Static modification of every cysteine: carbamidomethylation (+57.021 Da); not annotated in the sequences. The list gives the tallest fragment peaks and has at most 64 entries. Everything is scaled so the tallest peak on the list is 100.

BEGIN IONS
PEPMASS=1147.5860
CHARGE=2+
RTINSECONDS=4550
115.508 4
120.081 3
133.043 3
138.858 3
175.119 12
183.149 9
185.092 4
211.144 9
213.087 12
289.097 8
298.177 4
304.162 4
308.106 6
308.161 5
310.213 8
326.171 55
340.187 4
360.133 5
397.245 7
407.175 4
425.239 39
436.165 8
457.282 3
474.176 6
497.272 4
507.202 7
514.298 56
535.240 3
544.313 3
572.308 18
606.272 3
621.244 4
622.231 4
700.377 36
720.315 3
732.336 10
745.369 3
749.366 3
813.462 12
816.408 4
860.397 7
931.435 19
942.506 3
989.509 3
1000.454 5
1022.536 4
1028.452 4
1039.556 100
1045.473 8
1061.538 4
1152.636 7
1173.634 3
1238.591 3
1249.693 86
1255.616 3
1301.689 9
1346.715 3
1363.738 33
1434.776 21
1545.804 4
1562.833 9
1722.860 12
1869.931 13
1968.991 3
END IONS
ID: DPIVFCQANPIPEIWPIER, probability 0.99
Modified residues: only the fixed ones
Precursor mass error: +0.4 ppm
Explained intensity: 93%
Bonds covered: 16 of 18
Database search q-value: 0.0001
Residues whose order the peaks leave open: D1-P2, P16-I17
Labelled peaks: y1+ +R = 175.12 | y2+ +E = 304.16 | y4+ +PI = 514.30 | y5+ +W = 700.38 | y6+ +I = 813.46 | y7+ +E = 942.51 | y8+ +P = 1039.56 | y9+ +I = 1152.64 | y10+ +P = 1249.69 | y11+ +N = 1363.74 | y12+ +A = 1434.78 | y13+ +Q = 1562.83 | y14+ +C = 1722.86 | y15+ +F = 1869.93 | y16+ +V = 1968.99 | b2+ +DP = 213.09 | b3+ +I = 326.17 | b4+ +V = 425.24 | b5+ +F = 572.31 | b6+ +C = 732.34 | b7+ +Q = 860.40 | b8+ +A = 931.44 | b9+ +N = 1045.47 | b11+ +PI = 1255.62 | y4-NH3+ = 497.27 | y8-NH3+ = 1022.54 | y11-NH3+ = 1346.72 | y13-NH3+ = 1545.80 | b3-H2O+ = 308.16 | b9-NH3+ = 1028.45 | b11-NH3+ = 1238.59 | a2+ = 185.09 | a3+ = 298.18 | a4+ = 397.25 | a5+ = 544.31 | int PI-CO = 183.15 | int PI = 211.14 | int CQ = 289.10 | int FC = 308.11 | int PIV = 310.21 | int IPE = 340.19 | int CQA = 360.13 | int VFC = 407.18 | int FCQ = 436.17 | int PIVF = 457.28 | int CQAN = 474.18 | int FCQA = 507.20 | int PIVFCQ = 745.37 | Imm-F = 120.08 | Imm-C(cam) = 133.04

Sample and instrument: Digestion was done with trypsin. Fragmentation: HCD; instrument: Orbitrap Exploris 480.